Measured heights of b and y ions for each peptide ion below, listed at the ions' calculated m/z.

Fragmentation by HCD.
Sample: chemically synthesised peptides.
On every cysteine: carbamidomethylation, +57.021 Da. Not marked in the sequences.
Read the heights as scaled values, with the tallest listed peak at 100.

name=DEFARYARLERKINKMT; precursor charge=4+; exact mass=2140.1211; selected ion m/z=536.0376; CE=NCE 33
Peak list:
<peak mz="120.066" i="77"/> "y1+"
<peak mz="245.077" i="7"/> "b2+"
<peak mz="251.106" i="43"/> "y2+"
<peak mz="469.909" i="2"/> "b11+++"
<peak mz="505.246" i="3"/> "b8++"
<peak mz="508.289" i="6"/> "y12+++"
<peak mz="510.287" i="3"/> "y8++"
<peak mz="512.607" i="2"/> "b12+++"
<peak mz="588.316" i="10"/> "b14+++"
<peak mz="631.015" i="100"/> "b15+++"
<peak mz="674.695" i="61"/> "b16+++"
<peak mz="676.039" i="3"/> "y16+++"
<peak mz="881.971" i="2"/> "b14++"
//

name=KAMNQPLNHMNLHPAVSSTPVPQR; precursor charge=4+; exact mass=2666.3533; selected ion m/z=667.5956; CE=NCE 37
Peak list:
<peak mz="175.119" i="20"/> "y1+"
<peak mz="200.139" i="4"/> "b2+"
<peak mz="200.619" i="4"/> "y3++"
<peak mz="287.144" i="2"/> "b5++"
<peak mz="298.679" i="6"/> "y5++"
<peak mz="303.178" i="4"/> "y2+"
<peak mz="331.180" i="4"/> "b3+"
<peak mz="335.671" i="2"/> "b6++"
<peak mz="400.230" i="64"/> "y3+"
<peak mz="445.223" i="4"/> "b4+"
<peak mz="499.299" i="8"/> "y4+"
<peak mz="510.587" i="10"/> "b13+++"
<peak mz="517.764" i="10"/> "b9++"
<peak mz="542.938" i="3"/> "b14+++"
<peak mz="545.287" i="3"/> "y15+++"
<peak mz="566.617" i="10"/> "b15+++"
<peak mz="569.814" i="4"/> "y11++"
<peak mz="573.281" i="17"/> "b5+"
<peak mz="583.284" i="6"/> "b10++"
<peak mz="590.974" i="2"/> "y16+++"
<peak mz="596.352" i="100"/> "y5+"
<peak mz="599.640" i="3"/> "b16+++"
<peak mz="628.988" i="2"/> "y17+++"
<peak mz="640.305" i="21"/> "b11++"
<peak mz="696.847" i="24"/> "b12++"
<peak mz="765.377" i="29"/> "b13++"
<peak mz="783.418" i="4"/> "b7+"
<peak mz="784.431" i="24"/> "y7+"
<peak mz="817.428" i="4"/> "y15++"
<peak mz="849.422" i="3"/> "b15++"
<peak mz="871.463" i="52"/> "y8+"
<peak mz="885.957" i="2"/> "y16++"
<peak mz="897.461" i="6"/> "b8+"
<peak mz="898.956" i="2"/> "b16++"
<peak mz="942.979" i="4"/> "y17++"
<peak mz="970.532" i="28"/> "y9+"
<peak mz="1034.520" i="2"/> "b9+"
<peak mz="1041.569" i="10"/> "y10+"
<peak mz="1048.047" i="3"/> "y19++"
<peak mz="1138.621" i="23"/> "y11+"
<peak mz="1165.561" i="4"/> "b10+"
<peak mz="1275.680" i="2"/> "y12+"
<peak mz="1279.603" i="2"/> "b11+"
<peak mz="1392.688" i="5"/> "b12+"
<peak mz="1529.746" i="3"/> "b13+"
//

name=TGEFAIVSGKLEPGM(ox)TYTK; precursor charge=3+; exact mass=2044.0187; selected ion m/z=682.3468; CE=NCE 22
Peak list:
<peak mz="147.113" i="2"/> "y1+"
<peak mz="159.076" i="27"/> "b2+"
<peak mz="248.160" i="2"/> "y2+"
<peak mz="288.119" i="51"/> "b3+"
<peak mz="407.194" i="53"/> "y7++"
<peak mz="411.224" i="1"/> "y3+"
<peak mz="435.187" i="20"/> "b4+"
<peak mz="471.715" i="2"/> "y8++"
<peak mz="495.766" i="2"/> "b10++"
<peak mz="506.225" i="34"/> "b5+"
<peak mz="512.271" i="2"/> "y4+"
<peak mz="552.308" i="4"/> "b11++"
<peak mz="592.305" i="4"/> "y10++"
<peak mz="616.830" i="22"/> "b12++"
<peak mz="619.309" i="26"/> "b6+"
<peak mz="620.816" i="23"/> "y11++"
<peak mz="659.307" i="1"/> "y5+"
<peak mz="664.332" i="50"/> "y12++"
<peak mz="713.866" i="100"/> "y13++"
<peak mz="716.328" i="3"/> "y6+"
<peak mz="718.377" i="10"/> "b7+"
<peak mz="770.408" i="85"/> "y14++"
<peak mz="805.409" i="5"/> "b8+"
<peak mz="805.927" i="78"/> "y15++"
<peak mz="813.381" i="63"/> "y7+"
<peak mz="862.430" i="1"/> "b9+"
<peak mz="879.461" i="67"/> "y16++"
<peak mz="942.424" i="7"/> "y8+"
<peak mz="943.982" i="19"/> "y17++"
<peak mz="972.493" i="14"/> "y18++"
<peak mz="990.525" i="3"/> "b10+"
<peak mz="1055.508" i="5"/> "y9+"
<peak mz="1103.609" i="3"/> "b11+"
<peak mz="1183.603" i="1"/> "y10+"
<peak mz="1232.652" i="10"/> "b12+"
<peak mz="1240.624" i="1"/> "y11+"
<peak mz="1327.656" i="1"/> "y12+"
<peak mz="1426.725" i="1"/> "y13+"
//

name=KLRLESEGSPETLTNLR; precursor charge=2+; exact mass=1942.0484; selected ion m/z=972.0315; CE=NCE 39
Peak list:
<peak mz="175.119" i="100"/> "y1+"
<peak mz="242.186" i="7"/> "b2+"
<peak mz="288.203" i="14"/> "y2+"
<peak mz="398.287" i="29"/> "b3+"
<peak mz="402.246" i="9"/> "y3+"
<peak mz="500.775" i="9"/> "b9++"
<peak mz="503.294" i="13"/> "y4+"
<peak mz="511.371" i="5"/> "b4+"
<peak mz="613.822" i="13"/> "b11++"
<peak mz="616.378" i="7"/> "y5+"
<peak mz="640.414" i="22"/> "b5+"
<peak mz="664.346" i="7"/> "b12++"
<peak mz="717.425" i="27"/> "y6+"
<peak mz="720.888" i="5"/> "b13++"
<peak mz="771.412" i="5"/> "b14++"
<peak mz="851.442" i="6"/> "y15++"
<peak mz="856.489" i="17"/> "b7+"
<peak mz="907.984" i="4"/> "y16++"
<peak mz="913.510" i="9"/> "b8+"
<peak mz="943.521" i="28"/> "y8+"
<peak mz="1000.542" i="24"/> "b9+"
<peak mz="1030.553" i="8"/> "y9+"
<peak mz="1087.574" i="31"/> "y10+"
<peak mz="1216.617" i="6"/> "y11+"
<peak mz="1226.638" i="19"/> "b11+"
<peak mz="1303.649" i="13"/> "y12+"
<peak mz="1432.691" i="6"/> "y13+"
//

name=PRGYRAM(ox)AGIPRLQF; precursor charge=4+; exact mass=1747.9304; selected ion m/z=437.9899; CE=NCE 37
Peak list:
<peak mz="166.086" i="40"/> "y1+"
<peak mz="234.466" i="8"/> "b6+++"
<peak mz="254.161" i="56"/> "b2+"
<peak mz="283.478" i="48"/> "b7+++"
<peak mz="294.145" i="2"/> "y2+"
<peak mz="307.157" i="6"/> "b8+++"
<peak mz="315.677" i="16"/> "b5++"
<peak mz="330.695" i="3"/> "y5++"
<peak mz="351.196" i="17"/> "b6++"
<peak mz="407.229" i="2"/> "y3+"
<peak mz="424.713" i="54"/> "b7++"
<peak mz="448.244" i="31"/> "b12+++"
<peak mz="460.232" i="31"/> "b8++"
<peak mz="474.246" i="3"/> "b4+"
<peak mz="485.938" i="3"/> "b13+++"
<peak mz="488.743" i="100"/> "b9++"
<peak mz="528.624" i="2"/> "b14+++"
<peak mz="545.285" i="16"/> "b10++"
<peak mz="563.330" i="5"/> "y4+"
<peak mz="593.811" i="1"/> "b11++"
<peak mz="660.383" i="66"/> "y5+"
//

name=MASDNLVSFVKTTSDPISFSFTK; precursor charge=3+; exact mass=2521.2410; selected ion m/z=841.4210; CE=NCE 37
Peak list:
<peak mz="147.113" i="30"/> "y1+"
<peak mz="203.085" i="45"/> "b2+"
<peak mz="248.160" i="31"/> "y2+"
<peak mz="395.229" i="16"/> "y3+"
<peak mz="482.261" i="36"/> "y4+"
<peak mz="629.329" i="25"/> "y5+"
<peak mz="716.361" i="44"/> "y6+"
<peak mz="829.445" i="12"/> "y7+"
<peak mz="926.498" i="100"/> "y8+"
<peak mz="1041.525" i="15"/> "y9+"
<peak mz="1128.557" i="19"/> "y10+"
<peak mz="1229.605" i="10"/> "y11+"
<peak mz="1330.652" i="28"/> "y12+"
<peak mz="1458.747" i="15"/> "y13+"
//

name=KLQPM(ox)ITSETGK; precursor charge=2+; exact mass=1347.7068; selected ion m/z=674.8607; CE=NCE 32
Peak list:
<peak mz="147.113" i="33"/> "y1+"
<peak mz="204.134" i="26"/> "y2+"
<peak mz="242.186" i="17"/> "b2+"
<peak mz="305.182" i="37"/> "y3+"
<peak mz="370.245" i="57"/> "b3+"
<peak mz="434.225" i="4"/> "y4+"
<peak mz="441.715" i="4"/> "y8++"
<peak mz="490.242" i="17"/> "y9++"
<peak mz="521.257" i="20"/> "y5+"
<peak mz="554.271" i="5"/> "y10++"
<peak mz="573.297" i="5"/> "b10++"
<peak mz="622.304" i="32"/> "y6+"
<peak mz="735.388" i="10"/> "y7+"
<peak mz="882.424" i="7"/> "y8+"
<peak mz="979.477" i="100"/> "y9+"
<peak mz="1044.539" i="13"/> "b9+"
<peak mz="1107.535" i="10"/> "y10+"
<peak mz="1145.587" i="4"/> "b10+"
<peak mz="1202.609" i="8"/> "b11+"
<peak mz="1220.619" i="13"/> "y11+"
//

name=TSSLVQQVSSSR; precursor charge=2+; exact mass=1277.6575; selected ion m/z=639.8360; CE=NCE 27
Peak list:
<peak mz="175.119" i="6"/> "y1+"
<peak mz="189.087" i="10"/> "b2+"
<peak mz="276.119" i="10"/> "b3+"
<peak mz="349.183" i="15"/> "y3+"
<peak mz="389.203" i="23"/> "b4+"
<peak mz="436.215" i="34"/> "y4+"
<peak mz="445.738" i="8"/> "y8++"
<peak mz="488.271" i="13"/> "b5+"
<peak mz="535.283" i="29"/> "y5+"
<peak mz="545.796" i="6"/> "y10++"
<peak mz="663.342" i="37"/> "y6+"
<peak mz="791.401" i="100"/> "y7+"
<peak mz="843.457" i="7"/> "b8+"
<peak mz="890.469" i="48"/> "y8+"
<peak mz="1003.553" i="10"/> "y9+"
<peak mz="1090.585" i="11"/> "y10+"
//

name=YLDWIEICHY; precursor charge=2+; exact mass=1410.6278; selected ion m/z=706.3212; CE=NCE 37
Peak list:
<peak mz="277.155" i="37"/> "b2+"
<peak mz="319.140" i="100"/> "y2+"
<peak mz="392.182" i="53"/> "b3+"
<peak mz="479.171" i="75"/> "y3+"
<peak mz="578.261" i="4"/> "b4+"
<peak mz="592.255" i="25"/> "y4+"
<peak mz="721.297" i="36"/> "y5+"
<peak mz="834.381" i="28"/> "y6+"
<peak mz="1020.461" i="14"/> "y7+"
<peak mz="1135.488" i="18"/> "y8+"
<peak mz="1248.572" i="2"/> "y9+"
//

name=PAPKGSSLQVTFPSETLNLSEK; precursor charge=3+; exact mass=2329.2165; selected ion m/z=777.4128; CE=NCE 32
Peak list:
<peak mz="147.113" i="11"/> "y1+"
<peak mz="169.097" i="4"/> "b2+"
<peak mz="276.155" i="6"/> "y2+"
<peak mz="363.187" i="13"/> "y3+"
<peak mz="369.711" i="1"/> "b8++"
<peak mz="433.740" i="8"/> "b9++"
<peak mz="451.266" i="2"/> "b5+"
<peak mz="476.271" i="10"/> "y4+"
<peak mz="483.274" i="5"/> "b10++"
<peak mz="533.798" i="18"/> "b11++"
<peak mz="559.290" i="62"/> "y10++"
<peak mz="590.314" i="16"/> "y5+"
<peak mz="607.332" i="2"/> "b12++"
<peak mz="632.825" i="10"/> "y11++"
<peak mz="703.398" i="10"/> "y6+"
<peak mz="738.414" i="4"/> "b8+"
<peak mz="804.446" i="19"/> "y7+"
<peak mz="866.473" i="50"/> "b9+"
<peak mz="933.489" i="14"/> "y8+"
<peak mz="965.541" i="22"/> "b10+"
<peak mz="1020.521" i="30"/> "y9+"
<peak mz="1066.589" i="16"/> "b11+"
<peak mz="1117.573" i="100"/> "y10+"
<peak mz="1213.658" i="11"/> "b12+"
<peak mz="1264.642" i="9"/> "y11+"
<peak mz="1365.690" i="6"/> "y12+"
//

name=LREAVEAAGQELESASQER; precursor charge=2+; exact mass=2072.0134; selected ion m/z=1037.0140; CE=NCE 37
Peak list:
<peak mz="175.119" i="100"/> "y1+"
<peak mz="270.192" i="26"/> "b2+"
<peak mz="304.162" i="12"/> "y2+"
<peak mz="399.235" i="19"/> "b3+"
<peak mz="432.220" i="12"/> "y3+"
<peak mz="470.272" i="13"/> "b4+"
<peak mz="513.272" i="5"/> "b10++"
<peak mz="519.252" i="16"/> "y4+"
<peak mz="577.794" i="12"/> "b11++"
<peak mz="590.289" i="18"/> "y5+"
<peak mz="634.336" i="4"/> "b12++"
<peak mz="677.321" i="60"/> "y6+"
<peak mz="698.383" i="62"/> "b6+"
<peak mz="769.420" i="20"/> "b7+"
<peak mz="806.364" i="15"/> "y7+"
<peak mz="840.457" i="28"/> "b8+"
<peak mz="897.479" i="13"/> "b9+"
<peak mz="919.448" i="39"/> "y8+"
<peak mz="980.472" i="6"/> "y18++"
<peak mz="1025.537" i="21"/> "b10+"
<peak mz="1048.491" i="15"/> "y9+"
<peak mz="1154.580" i="45"/> "b11+"
<peak mz="1176.549" i="8"/> "y10+"
<peak mz="1233.571" i="44"/> "y11+"
<peak mz="1267.664" i="10"/> "b12+"
<peak mz="1304.608" i="37"/> "y12+"
<peak mz="1375.645" i="55"/> "y13+"
<peak mz="1396.707" i="21"/> "b13+"
<peak mz="1483.739" i="6"/> "b14+"
<peak mz="1504.687" i="33"/> "y14+"
<peak mz="1554.776" i="6"/> "b15+"
<peak mz="1603.756" i="13"/> "y15+"
<peak mz="1641.808" i="4"/> "b16+"
<peak mz="1674.793" i="12"/> "y16+"
<peak mz="1803.836" i="16"/> "y17+"
<peak mz="1898.909" i="9"/> "b18+"
//

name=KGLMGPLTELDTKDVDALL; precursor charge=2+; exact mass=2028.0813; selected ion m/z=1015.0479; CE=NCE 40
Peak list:
<peak mz="132.102" i="13"/> "y1+"
<peak mz="186.124" i="37"/> "b2+"
<peak mz="245.186" i="19"/> "y2+"
<peak mz="299.208" i="65"/> "b3+"
<peak mz="430.248" i="100"/> "b4+"
<peak mz="431.250" i="9"/> "y4+"
<peak mz="487.270" i="62"/> "b5+"
<peak mz="584.323" i="15"/> "b6+"
<peak mz="697.407" i="56"/> "b7+"
<peak mz="750.392" i="82"/> "b14++"
<peak mz="798.454" i="45"/> "b8+"
<peak mz="857.440" i="13"/> "b16++"
<peak mz="927.497" i="54"/> "b9+"
<peak mz="1040.581" i="38"/> "b10+"
<peak mz="1155.608" i="69"/> "b11+"
<peak mz="1256.656" i="17"/> "b12+"
//